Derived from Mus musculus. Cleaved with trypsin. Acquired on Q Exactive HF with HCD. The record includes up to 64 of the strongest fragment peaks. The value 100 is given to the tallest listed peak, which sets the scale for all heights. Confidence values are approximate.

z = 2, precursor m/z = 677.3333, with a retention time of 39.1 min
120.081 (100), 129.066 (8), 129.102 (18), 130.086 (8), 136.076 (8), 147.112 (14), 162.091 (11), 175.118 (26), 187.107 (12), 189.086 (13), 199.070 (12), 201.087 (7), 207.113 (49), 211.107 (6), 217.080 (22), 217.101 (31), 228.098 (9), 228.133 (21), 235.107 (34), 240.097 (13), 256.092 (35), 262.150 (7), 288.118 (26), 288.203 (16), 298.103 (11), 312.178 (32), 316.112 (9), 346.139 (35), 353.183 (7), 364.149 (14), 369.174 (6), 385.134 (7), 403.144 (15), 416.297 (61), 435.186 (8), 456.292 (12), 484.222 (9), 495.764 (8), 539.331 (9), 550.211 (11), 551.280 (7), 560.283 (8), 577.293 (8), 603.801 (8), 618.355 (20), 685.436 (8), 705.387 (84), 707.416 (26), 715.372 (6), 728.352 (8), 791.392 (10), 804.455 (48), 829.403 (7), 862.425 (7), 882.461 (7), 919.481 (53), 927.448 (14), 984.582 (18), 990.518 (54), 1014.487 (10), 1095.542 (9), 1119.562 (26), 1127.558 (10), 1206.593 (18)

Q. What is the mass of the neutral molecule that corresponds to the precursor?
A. Using (m/z − 1.00728) × 2, the mass is 1352.652 Da.

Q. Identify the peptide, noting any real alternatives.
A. FSEADVSSDLRK
Probability: 0.99

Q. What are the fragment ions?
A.
147.112: y1
416.297: y3
618.355: y5
705.387: y6
804.455: y7
919.481: y8
990.518: y9
495.764: y9++
1119.562: y10
560.283: y10++
1206.593: y11
603.801: y11++
235.107: b2
364.149: b3
435.186: b4
550.211: b5
129.102: y1-H2O
130.086: y1-NH3
551.280: y10-H2O++
346.139: b3-H2O
207.113: a2
187.107: internal-VS
189.086: internal-SE-CO
199.070: internal-SE-H2O
201.087: internal-EA
217.080: internal-SE
288.118: internal-SEA
298.103: internal-EAD-H2O
316.112: internal-EAD
403.144: internal-SEAD
120.081: immonium F

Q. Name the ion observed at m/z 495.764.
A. The m/z 495.764 peak is y9++, meaning the last 9 residues (ADVSSDLRK), charge 2+.

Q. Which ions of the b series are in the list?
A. b2, b3, b4 and b5.